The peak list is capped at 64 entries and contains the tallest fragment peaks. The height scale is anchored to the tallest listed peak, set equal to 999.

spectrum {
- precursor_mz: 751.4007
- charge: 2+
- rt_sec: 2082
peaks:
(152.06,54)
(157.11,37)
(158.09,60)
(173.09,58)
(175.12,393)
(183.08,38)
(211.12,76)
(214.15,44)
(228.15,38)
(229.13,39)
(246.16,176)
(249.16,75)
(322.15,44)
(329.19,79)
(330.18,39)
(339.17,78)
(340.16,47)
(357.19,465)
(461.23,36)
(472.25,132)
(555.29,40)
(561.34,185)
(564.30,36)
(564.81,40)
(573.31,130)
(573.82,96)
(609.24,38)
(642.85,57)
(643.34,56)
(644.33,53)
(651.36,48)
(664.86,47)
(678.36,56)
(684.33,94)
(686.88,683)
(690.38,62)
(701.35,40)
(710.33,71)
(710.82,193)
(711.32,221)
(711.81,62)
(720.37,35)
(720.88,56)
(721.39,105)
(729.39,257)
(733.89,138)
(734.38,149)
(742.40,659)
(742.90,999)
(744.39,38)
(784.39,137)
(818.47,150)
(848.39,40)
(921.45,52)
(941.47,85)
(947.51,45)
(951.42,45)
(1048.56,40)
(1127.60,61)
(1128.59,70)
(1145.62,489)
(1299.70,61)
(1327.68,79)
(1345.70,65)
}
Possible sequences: {"EARPTEKETLTAR": 0.99}
Calculated monoisotopic mass: 1500.7896 Da | Precursor error: -1.8 ppm | Intensity explained: 69% | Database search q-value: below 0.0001 | Protein match: Polyribonucleotide nucleotidyltransferase (pnp, Q5LN23) | Protein's organism: Ruegeria pomeroyi | Observed mass: 1500.787 Da | Residues whose order the peaks leave open: T9-T11
Peak assignments: 175.12 y(1), 246.16 y(2), 561.34 y(5), 690.38 y(6), 818.47 y(7), 947.51 y(8), 1048.56 y(9), 1145.62 y(10), 573.31 y(10)^2+, 651.36 y(11)^2+, 686.88 y(12)^2+, 357.19 b(3), 555.29 b(5), 684.33 b(6), 941.47 b(8), 1327.68 b(12), 157.11 y(1)-H2O, 158.09 y(1)-NH3, 228.15 y(2)-H2O, 229.13 y(2)-NH3, 330.18 y(3)-NH3, 1127.60 y(10)-H2O, 1128.59 y(10)-NH3, 564.30 y(10)-H2O^2+, 642.85 y(11)-NH3^2+, 678.36 y(12)-NH3^2+, 183.08 b(2)-H2O, 339.17 b(3)-H2O, 340.16 b(3)-NH3, 173.09 a(2), 329.19 a(3), 742.40 prec-H2O^2+, 564.81 y(10)-H2O^2+ M+1, 742.90 prec-H2O^2+ M+1

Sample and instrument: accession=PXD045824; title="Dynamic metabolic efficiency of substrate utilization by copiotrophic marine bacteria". Organisms in this study: Alteromonas macleodii and Ruegeria pomeroyi DSS-3. Conditions of this sample: strain: DSS-3; material: cells; medium: glucose + acetate. The peptides result from digestion with trypsin. Instrument of acquisition: Orbitrap Fusion.